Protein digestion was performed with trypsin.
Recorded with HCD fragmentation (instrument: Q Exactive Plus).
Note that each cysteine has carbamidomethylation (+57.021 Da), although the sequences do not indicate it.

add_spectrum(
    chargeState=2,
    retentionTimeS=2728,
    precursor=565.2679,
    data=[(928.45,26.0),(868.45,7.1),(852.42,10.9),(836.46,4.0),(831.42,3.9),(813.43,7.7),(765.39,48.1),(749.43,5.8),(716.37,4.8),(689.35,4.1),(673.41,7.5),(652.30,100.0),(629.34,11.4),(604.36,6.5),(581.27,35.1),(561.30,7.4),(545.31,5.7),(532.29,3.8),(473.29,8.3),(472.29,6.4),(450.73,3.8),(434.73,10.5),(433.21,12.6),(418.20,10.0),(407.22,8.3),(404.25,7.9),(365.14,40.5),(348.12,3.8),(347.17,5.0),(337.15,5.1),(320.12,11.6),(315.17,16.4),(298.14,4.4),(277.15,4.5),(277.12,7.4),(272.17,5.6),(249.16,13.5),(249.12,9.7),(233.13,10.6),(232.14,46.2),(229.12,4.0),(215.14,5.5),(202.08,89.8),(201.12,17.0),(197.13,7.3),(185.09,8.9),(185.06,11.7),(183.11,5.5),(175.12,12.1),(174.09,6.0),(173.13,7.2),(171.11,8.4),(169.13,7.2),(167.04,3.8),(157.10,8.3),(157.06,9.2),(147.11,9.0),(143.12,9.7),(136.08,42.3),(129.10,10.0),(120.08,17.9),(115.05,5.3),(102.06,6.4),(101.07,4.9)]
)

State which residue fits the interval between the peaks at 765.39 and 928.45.
Peak-to-peak difference 163.06; matches tyrosine (Y), residue mass 163.06.

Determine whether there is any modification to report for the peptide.
Yes. Present: deamidation on N8.

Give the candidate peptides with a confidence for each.
- SNYIAYAN(deam)GR (99%)

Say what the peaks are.
ion	m/z
y1	175.12
y2	232.14
y3	347.17
y4	418.20
y5	581.27
y6	652.30
y7	765.39
y8	928.45
b2	202.08
b3	365.14
b2-NH3	185.06
b3-NH3	348.12
a2	174.09
a3	337.15
internal YI-CO	249.16
internal YI	277.15
Y immonium	136.08

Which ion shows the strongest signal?
The peak at m/z 652.30 comes from y6, that is, the last 6 residues (AYANGR), charge 1+.